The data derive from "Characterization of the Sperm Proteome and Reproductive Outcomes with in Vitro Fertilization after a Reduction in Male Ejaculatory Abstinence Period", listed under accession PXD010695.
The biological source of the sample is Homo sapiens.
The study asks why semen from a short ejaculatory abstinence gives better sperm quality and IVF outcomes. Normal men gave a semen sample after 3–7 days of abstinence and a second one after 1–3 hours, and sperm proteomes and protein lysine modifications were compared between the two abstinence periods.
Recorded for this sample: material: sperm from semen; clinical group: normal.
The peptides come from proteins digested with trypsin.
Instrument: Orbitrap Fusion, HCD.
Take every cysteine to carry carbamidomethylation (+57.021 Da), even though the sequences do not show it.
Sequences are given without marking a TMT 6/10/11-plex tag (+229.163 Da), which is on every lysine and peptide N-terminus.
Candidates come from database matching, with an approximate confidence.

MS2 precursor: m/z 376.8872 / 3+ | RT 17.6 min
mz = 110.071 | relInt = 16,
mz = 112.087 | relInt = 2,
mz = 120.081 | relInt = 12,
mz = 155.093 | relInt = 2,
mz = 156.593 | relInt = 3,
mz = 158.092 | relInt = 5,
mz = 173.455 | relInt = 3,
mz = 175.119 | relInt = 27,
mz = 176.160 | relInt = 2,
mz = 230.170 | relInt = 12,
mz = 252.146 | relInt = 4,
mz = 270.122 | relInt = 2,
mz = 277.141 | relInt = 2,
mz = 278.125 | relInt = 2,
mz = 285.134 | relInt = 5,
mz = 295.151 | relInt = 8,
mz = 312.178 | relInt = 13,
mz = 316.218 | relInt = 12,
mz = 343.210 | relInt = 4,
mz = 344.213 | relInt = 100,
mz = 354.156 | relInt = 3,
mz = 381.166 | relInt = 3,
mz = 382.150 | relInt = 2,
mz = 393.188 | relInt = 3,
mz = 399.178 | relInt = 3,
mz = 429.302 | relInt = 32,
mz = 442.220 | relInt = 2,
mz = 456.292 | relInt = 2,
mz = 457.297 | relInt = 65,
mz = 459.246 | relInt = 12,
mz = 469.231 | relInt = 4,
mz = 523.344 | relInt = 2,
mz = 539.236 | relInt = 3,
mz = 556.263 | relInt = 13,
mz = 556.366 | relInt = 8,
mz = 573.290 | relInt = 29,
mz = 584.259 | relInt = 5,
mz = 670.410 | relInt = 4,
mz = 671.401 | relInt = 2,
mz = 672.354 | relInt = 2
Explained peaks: b1+ 344.213, b2+ 457.297, a2+ 429.302, y4+ 573.290, y1+ 175.119, immonium H 110.071, y2+ 312.178, y4-NH3+ 556.263, immonium F 120.081, y3+ 459.246, cleaved tag 230.170, a1+ 316.218, b3+ 556.366, y2-NH3+ 295.151, y1-NH3+ 158.092, FH internal 285.134, b4+ 670.410, y2++ 156.593, NFH internal 399.178, y3-NH3+ 442.220, immonium R-NH3 112.087, y5+ 672.354
What it could be:
- NLVNFHR (prob. 99%)
Mods: only the fixed ones; Chemical formula: C48[13C]4H82N15[15N]O12; Monoisotopic mass: 1127.6403 Da; Error: -0.4 ppm; Share of listed intensity explained: 88%; Backbone bonds with an ion: 6 of 6; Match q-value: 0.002; Organism: Homo sapiens; Termini: one end was not made by the enzyme; Residues whose order the peaks leave open: none